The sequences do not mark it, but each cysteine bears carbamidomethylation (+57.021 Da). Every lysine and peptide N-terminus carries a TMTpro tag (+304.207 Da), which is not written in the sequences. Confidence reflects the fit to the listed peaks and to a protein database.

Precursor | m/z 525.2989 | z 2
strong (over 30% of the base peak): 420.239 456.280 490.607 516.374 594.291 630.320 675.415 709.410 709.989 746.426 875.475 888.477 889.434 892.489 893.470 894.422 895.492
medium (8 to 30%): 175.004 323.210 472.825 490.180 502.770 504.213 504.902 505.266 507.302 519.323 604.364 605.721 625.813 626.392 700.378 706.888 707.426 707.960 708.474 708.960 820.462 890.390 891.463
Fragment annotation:
420.239 b1 +D
604.364 b3 +LA
675.415 b4 +A
746.426 b5 +A
875.475 b6 +E
First choice: DLAAAER
Est. probability: 0.85
Lower-ranked matches: DIAAAER (0.05)
I/L variants: identical fragment masses.
Mods: only the fixed ones | Calculated mass: 1048.5838 Da | Share of listed intensity explained: 19% | Neutral mass: 1048.583 Da | Residues whose order the peaks leave open: L2-A3

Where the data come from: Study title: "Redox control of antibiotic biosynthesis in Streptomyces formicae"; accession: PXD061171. Organism: Streptomyces formicae. Protein cleavage by trypsin. Fragment spectra were generated by CID and measured on Orbitrap Eclipse.